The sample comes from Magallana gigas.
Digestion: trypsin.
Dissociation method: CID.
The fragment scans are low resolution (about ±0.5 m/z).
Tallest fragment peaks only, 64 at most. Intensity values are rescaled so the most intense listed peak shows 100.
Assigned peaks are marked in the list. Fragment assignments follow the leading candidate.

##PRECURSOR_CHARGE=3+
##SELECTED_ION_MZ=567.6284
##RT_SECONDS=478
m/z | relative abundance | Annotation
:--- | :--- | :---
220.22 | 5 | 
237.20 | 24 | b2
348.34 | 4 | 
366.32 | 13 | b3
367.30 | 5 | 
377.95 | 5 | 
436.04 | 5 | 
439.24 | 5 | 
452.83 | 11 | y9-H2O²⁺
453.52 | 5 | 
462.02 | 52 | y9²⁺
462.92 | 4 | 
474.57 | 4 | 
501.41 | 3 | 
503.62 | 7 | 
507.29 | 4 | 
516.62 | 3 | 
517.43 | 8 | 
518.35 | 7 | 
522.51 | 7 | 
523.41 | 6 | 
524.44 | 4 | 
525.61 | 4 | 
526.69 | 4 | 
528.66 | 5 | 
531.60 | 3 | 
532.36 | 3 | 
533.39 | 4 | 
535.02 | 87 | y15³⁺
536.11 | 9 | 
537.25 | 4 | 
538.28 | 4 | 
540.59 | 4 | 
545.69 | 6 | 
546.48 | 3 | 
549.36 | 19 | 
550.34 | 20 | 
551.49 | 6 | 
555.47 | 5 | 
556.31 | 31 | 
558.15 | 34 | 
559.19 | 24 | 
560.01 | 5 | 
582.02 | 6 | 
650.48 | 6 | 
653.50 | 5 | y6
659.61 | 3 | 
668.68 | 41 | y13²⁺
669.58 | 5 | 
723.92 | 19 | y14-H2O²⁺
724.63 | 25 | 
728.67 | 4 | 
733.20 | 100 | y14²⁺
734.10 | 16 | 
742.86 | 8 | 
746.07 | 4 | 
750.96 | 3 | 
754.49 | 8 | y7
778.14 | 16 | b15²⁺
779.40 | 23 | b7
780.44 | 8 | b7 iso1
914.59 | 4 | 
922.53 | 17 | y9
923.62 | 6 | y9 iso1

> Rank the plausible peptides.
VHEGVQEPATHNALAK [99%]

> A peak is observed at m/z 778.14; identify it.
Assignment for m/z 778.14: b15²⁺, i.e. the first 15 residues (VHEGVQEPATHNALA), charge 2+.

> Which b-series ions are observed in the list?
b2, b3, b7 and b15.

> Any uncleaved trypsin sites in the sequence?
No site was missed.